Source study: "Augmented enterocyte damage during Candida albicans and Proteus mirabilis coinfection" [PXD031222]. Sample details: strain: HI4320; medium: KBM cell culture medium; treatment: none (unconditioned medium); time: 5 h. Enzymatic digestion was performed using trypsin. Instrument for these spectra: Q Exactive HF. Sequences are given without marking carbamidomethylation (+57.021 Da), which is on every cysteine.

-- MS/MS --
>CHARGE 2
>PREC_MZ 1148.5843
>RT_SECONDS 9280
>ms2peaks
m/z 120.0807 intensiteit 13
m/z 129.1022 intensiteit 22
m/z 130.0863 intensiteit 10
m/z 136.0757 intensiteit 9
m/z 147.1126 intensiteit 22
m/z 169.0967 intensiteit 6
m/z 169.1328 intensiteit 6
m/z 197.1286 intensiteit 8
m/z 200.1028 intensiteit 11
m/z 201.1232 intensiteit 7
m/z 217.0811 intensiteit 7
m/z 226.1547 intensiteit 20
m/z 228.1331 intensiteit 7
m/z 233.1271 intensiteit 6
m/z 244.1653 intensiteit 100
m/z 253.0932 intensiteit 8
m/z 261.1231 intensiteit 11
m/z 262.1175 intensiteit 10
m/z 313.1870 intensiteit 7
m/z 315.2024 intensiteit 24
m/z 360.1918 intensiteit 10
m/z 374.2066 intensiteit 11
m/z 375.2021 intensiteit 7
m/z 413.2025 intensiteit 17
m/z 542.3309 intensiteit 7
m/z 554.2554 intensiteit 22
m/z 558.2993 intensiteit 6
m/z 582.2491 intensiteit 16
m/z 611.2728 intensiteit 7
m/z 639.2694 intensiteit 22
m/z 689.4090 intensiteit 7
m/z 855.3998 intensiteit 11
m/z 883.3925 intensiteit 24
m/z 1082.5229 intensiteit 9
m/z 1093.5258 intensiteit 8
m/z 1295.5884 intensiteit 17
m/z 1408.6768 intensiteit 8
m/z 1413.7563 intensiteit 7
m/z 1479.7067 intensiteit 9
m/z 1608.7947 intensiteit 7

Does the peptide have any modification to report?
Modifications to report: none.

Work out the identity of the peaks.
[(120.0807, "imm. F"), (129.1022, "y1-18"), (130.0863, "y1-17"), (147.1126, "y1"), (169.0967, "AP internal"), (200.1028, "AQ internal"), (201.1232, "LS internal"), (217.0811, "b2"), (226.1547, "y2-18"), (228.1331, "NL internal"), (244.1653, "y2"), (253.0932, "DH internal"), (262.1175, "FN internal"), (313.1870, "IAQ internal"), (315.2024, "y3"), (375.2021, "FNL internal"), (413.2025, "PLSD internal"), (542.3309, "y5"), (554.2554, "a5"), (582.2491, "b5"), (611.2728, "a6"), (639.2694, "b6"), (855.3998, "a8"), (883.3925, "b8"), (1093.5258, "b10"), (1295.5884, "b12"), (1408.6768, "b13"), (1413.7563, "y13"), (1479.7067, "b14")]

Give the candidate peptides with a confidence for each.
TDIDHGPFPLSDIAQFNLAPK (firm, 99%)

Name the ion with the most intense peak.
Ion y2 is the peak at m/z 244.1653: the last 2 residues (PK), charge 1+.

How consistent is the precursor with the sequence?
The error is +0.2 ppm, given a calculated m/z of 1148.5840.